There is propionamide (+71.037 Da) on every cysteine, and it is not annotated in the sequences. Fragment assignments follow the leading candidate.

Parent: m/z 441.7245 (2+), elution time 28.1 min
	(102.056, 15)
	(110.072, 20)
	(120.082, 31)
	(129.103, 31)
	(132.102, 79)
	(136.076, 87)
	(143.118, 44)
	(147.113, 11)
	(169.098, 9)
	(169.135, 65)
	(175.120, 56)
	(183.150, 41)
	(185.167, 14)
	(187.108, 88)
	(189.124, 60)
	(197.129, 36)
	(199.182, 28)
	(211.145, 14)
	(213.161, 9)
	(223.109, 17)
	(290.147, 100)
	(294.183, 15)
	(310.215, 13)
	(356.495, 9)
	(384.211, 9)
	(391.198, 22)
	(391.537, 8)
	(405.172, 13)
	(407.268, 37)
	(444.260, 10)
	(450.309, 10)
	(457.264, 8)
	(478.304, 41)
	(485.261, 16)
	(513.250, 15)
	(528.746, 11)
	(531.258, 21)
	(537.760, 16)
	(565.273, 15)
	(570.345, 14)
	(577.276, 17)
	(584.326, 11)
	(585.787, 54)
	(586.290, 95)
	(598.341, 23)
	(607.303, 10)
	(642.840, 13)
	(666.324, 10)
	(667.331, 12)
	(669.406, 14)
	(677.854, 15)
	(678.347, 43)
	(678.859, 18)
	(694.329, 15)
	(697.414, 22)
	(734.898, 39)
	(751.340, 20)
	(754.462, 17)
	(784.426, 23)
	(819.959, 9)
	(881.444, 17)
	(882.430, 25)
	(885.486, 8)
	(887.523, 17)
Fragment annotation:
* 102.06 = immonium E
* 132.10 = y1
* 136.08 = immonium Y
* 189.12 = y2
* 513.25 = b4-H2O
* 531.26 = b4
* 666.32 = a5
* 694.33 = b5
* 751.34 = b6
Possible identities:
#1 KWESYGL, leaning, 75%

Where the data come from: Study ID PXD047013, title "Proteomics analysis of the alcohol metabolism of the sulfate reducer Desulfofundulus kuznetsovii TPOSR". The analysed material came from Desulfofundulus sp. TPOSR. Recorded for this sample: strain: TPOSR (DSM 110707); genome: GCF_011393055.1; material: cells; treatment: lactate (20 mM) as electron donor; time: mid-exponential phase. Proteolytic enzyme: trypsin. MS2 spectra: HCD, acquired on Orbitrap Exploris 480.